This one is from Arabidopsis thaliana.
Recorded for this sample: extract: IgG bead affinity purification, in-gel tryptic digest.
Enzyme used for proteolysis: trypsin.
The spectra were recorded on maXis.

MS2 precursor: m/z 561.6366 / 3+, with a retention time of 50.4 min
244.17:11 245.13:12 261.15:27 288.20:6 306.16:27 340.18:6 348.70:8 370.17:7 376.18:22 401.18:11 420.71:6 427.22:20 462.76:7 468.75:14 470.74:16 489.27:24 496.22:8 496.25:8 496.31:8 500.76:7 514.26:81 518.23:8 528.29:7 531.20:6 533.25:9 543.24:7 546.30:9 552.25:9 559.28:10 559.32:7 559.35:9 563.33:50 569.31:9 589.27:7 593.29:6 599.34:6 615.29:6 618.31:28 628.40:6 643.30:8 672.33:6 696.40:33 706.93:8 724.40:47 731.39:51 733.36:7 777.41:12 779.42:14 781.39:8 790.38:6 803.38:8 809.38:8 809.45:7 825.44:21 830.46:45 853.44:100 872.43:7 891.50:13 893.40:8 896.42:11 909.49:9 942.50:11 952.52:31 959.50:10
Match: ERDIPIEVLELDNK 0.99
Modifications: none | Formula: C73H123N19O26 | Monoisotopic mass: 1681.8887 Da | Precursor error: -0.4 ppm | Bond coverage: 10 of 13 | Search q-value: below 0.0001 | Observed mass: 1681.888 Da | Residues whose order the peaks leave open: E1-D3, N13-K14
Peaks accounted for: 261.15 [y2], 306.16 [b5++], 376.18 [y3], 401.18 [b3], 427.22 [b7++], 489.27 [y4], 496.25 [b4-H2O], 514.26 [b4], 618.31 [y5], 696.40 [a6], 724.40 [b6], 731.39 [y6], 825.44 [a7], 830.46 [y7], 853.44 [b7], 952.52 [b8], 959.50 [y8]